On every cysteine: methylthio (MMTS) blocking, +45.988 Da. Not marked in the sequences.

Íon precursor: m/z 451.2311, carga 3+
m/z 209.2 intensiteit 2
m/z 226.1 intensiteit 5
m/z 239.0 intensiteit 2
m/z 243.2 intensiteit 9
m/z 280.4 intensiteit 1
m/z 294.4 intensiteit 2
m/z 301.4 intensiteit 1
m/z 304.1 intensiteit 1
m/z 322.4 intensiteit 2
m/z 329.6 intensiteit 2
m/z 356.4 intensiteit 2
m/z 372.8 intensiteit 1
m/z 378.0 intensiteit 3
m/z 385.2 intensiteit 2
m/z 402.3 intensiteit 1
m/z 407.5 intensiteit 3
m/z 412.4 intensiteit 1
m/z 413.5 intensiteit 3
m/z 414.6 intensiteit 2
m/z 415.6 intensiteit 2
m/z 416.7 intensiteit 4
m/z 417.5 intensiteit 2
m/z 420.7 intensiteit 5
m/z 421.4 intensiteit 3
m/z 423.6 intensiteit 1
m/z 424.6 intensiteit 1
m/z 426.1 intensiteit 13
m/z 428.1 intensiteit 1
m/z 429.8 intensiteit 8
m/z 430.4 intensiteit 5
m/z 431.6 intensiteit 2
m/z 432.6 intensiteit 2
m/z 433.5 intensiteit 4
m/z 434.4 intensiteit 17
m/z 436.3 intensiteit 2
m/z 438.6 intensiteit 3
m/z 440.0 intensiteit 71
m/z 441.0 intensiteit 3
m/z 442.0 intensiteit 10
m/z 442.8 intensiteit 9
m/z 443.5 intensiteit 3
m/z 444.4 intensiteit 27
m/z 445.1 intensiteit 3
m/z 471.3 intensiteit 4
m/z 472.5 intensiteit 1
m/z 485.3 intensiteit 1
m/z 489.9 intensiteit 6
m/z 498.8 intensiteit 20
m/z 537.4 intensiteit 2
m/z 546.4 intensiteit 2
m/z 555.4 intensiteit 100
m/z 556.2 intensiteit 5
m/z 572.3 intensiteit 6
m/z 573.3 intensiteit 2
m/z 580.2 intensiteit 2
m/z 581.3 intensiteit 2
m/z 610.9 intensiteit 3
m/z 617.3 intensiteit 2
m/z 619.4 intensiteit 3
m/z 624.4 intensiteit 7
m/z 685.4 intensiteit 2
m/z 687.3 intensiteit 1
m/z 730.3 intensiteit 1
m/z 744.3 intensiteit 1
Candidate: NQLELHEANQR, 90%
Elemental formula: C55H90N20O20
Calculated monoisotopic mass: 1350.6640 Da
Matched intensity: 37%
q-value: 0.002
Species: Bemisia tabaci
Peak labels: [(226.1, "b2-NH3"), (243.2, "b2"), (434.4, "y7++"), (498.8, "y8++"), (555.4, "y9++"), (619.4, "y10++")]

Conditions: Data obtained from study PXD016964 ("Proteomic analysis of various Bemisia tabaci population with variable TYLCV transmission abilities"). Taxon: Bemisia tabaci. Conditions of this sample: material: whole adult insects; medium: cotton seedlings. Proteolytic enzyme: trypsin. Note that the instrument was LTQ Orbitrap Velos. Fragment tolerance: 0.5 m/z.